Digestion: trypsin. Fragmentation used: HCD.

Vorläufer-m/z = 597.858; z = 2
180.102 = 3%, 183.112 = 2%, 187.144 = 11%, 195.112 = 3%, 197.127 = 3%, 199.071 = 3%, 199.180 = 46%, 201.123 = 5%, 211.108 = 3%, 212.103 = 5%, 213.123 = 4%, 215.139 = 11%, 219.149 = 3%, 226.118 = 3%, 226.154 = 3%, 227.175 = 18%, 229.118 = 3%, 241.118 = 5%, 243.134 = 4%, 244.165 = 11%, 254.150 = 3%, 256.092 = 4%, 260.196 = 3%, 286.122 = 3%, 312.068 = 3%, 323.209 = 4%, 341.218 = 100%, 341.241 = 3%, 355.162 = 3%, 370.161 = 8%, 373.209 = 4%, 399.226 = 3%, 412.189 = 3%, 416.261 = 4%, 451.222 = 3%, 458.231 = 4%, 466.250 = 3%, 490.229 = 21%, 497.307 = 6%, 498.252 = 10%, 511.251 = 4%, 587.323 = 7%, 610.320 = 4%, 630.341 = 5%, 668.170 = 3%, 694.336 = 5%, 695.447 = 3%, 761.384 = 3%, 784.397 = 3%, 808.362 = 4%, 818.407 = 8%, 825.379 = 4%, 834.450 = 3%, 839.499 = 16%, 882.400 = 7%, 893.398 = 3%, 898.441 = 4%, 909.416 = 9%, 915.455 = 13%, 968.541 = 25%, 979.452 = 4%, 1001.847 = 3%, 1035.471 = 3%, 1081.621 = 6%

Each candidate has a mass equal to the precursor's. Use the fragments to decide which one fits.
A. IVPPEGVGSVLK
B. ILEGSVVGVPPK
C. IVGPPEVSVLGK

B.

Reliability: secure, 99%
Ion assignments:
mz,ion
195.112,internal PP
197.127,internal VP
199.180,a2
226.154,y2-H2O
227.175,b2
243.134,internal LE
244.165,y2
254.150,internal GVP
323.209,y3-H2O
341.218,y3
497.307,y5
695.447,y7
839.499,y9
968.541,y10
1081.621,y11
Likely also present: ITPGMM(+15.99)MGALR [z=2] - b2 215.139, y4 416.261, y6 694.336, y7 825.379, y8 882.400, y9 979.452